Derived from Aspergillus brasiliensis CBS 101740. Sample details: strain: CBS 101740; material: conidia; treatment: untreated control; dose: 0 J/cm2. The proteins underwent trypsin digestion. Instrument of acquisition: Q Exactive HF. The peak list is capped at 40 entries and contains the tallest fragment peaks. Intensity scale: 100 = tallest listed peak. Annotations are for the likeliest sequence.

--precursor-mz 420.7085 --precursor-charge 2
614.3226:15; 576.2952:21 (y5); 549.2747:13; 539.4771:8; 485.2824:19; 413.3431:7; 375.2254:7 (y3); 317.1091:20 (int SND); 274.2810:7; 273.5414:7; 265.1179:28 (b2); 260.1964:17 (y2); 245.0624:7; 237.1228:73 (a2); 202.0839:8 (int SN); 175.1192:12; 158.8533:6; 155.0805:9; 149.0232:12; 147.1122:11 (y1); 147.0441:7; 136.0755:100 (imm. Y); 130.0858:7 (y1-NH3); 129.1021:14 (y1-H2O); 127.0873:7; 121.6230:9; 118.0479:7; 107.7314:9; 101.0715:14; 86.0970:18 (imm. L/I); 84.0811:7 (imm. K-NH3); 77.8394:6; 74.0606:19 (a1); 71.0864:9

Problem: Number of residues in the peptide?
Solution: 7 residues.

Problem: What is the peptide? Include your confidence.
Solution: TYSNDLK
Posterior probability: 0.90
Lower-ranked matches: -